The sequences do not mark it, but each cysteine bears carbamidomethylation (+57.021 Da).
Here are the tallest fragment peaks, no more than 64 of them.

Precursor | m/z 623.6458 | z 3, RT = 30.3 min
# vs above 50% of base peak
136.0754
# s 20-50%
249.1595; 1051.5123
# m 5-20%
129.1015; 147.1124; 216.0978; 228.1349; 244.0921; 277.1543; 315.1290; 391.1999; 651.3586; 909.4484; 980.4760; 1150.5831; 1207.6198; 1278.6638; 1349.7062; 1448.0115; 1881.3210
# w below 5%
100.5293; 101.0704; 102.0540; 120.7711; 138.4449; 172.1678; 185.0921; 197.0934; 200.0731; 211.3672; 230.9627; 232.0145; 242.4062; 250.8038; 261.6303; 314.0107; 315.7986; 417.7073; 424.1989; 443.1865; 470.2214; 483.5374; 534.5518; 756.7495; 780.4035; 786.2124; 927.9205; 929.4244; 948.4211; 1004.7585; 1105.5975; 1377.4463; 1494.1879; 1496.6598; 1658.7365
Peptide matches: {"YLNEAAGVAAEEARNYK": "firm, 99%"}
Formula: C81H125N23O28; Theoretical neutral mass: 1867.9064 Da; Share of listed intensity explained: 71%; Bond coverage: 12 of 16; Protein match: 5'-3' exoribonuclease 1 (XRN1, Q8IZH2); Observed mass: 1867.916 Da
Peak identities:
* 147.11 = y1
* 651.36 = y5
* 780.40 = y6
* 909.45 = y7
* 980.48 = y8
* 1051.51 = y9
* 1150.58 = y10
* 1207.62 = y11
* 1278.66 = y12
* 1349.71 = y13
* 277.15 = b2
* 391.20 = b3
* 129.10 = y1-H2O
* 249.16 = a2
* 216.10 = internal NE-CO
* 228.13 = internal LN
* 244.09 = internal NE
* 315.13 = internal NEA
* 102.05 = immonium E
* 136.08 = immonium Y

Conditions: The sample originates from Homo sapiens. Protein digestion was performed with trypsin. Peptide fragmentation: HCD.